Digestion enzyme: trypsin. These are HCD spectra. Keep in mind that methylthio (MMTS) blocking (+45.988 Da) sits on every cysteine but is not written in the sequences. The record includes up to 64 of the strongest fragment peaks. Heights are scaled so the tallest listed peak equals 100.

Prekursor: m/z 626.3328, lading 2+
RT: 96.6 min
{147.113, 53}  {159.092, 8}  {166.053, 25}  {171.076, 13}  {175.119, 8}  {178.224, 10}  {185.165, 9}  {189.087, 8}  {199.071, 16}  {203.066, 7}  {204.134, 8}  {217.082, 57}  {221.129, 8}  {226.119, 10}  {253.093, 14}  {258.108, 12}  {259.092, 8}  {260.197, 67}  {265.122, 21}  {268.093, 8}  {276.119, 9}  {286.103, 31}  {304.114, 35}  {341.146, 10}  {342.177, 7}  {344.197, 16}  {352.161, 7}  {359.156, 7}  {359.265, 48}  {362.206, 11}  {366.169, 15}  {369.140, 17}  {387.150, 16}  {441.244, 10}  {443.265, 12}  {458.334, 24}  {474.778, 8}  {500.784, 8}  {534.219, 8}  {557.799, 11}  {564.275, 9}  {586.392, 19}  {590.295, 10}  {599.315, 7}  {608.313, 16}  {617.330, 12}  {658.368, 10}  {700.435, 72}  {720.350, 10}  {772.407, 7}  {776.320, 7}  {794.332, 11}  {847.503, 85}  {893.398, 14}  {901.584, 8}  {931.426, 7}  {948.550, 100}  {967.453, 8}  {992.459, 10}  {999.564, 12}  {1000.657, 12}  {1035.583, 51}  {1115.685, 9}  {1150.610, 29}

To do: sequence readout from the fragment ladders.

Precursor m/z = 626.3328, charge = 2+, neutral mass = 1250.651 Da.

y ions in order from the C-terminus, measured from water plus a proton (19.018):
y1 147.113: +128.095 = K
y2 260.197: +113.084 = L/I
y3 359.265: +99.068 = V
y4 458.334: +99.069 = V
y5 586.392: +128.058 = Q
y6 700.435: +114.043 = N
y7 847.503: +147.068 = F
y8 948.550: +101.047 = T
y9 1035.583: +87.033 = S
y10 1150.610: +115.027 = perhaps D
From the last y ion to the whole peptide (MH+): 101.05 = T

b ions, from the N-terminus, starting at a proton (1.007):
b2 217.082: +216.075 = a mass that would fit D + T, or E + S
b3 304.114: +87.032 = S
b? 794.332: +490.218 = an unresolved gap
b? 893.398: +99.066 = V
b? 992.459: +99.061 = V
Between the last b ion and the whole peptide (MH+ - H2O): 241.19 = a mass that would fit K + L/I

Partial sequence: T(115.027 Da)STFNQVVLK. Read L as L or I.

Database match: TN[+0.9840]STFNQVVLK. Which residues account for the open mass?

N[+0.9840] accounts for the 115.027 gap (calc. 115.027).
Whole peptide: calculated 1250.651 Da, measured 1250.651.

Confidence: 99%
Ion assignments:
ion	m/z
y1	147.113
y2	260.197
y3	359.265
y4	458.334
y5	586.392
y6	700.435
y7	847.503
y8	948.550
y8++	474.778
y9	1035.583
y10	1150.610
b2	217.082
b3	304.114
b7	794.332
b8	893.398
b9	992.459
b2-H2O	199.071
b3-H2O	286.103
b4-H2O	387.150
b5-H2O	534.219
b7-H2O	776.320
a2	189.087
a3	276.119
precursor-H2O++	617.330
N[+0.9840]S internal	203.066
NQV internal	342.177
NQVV internal	441.244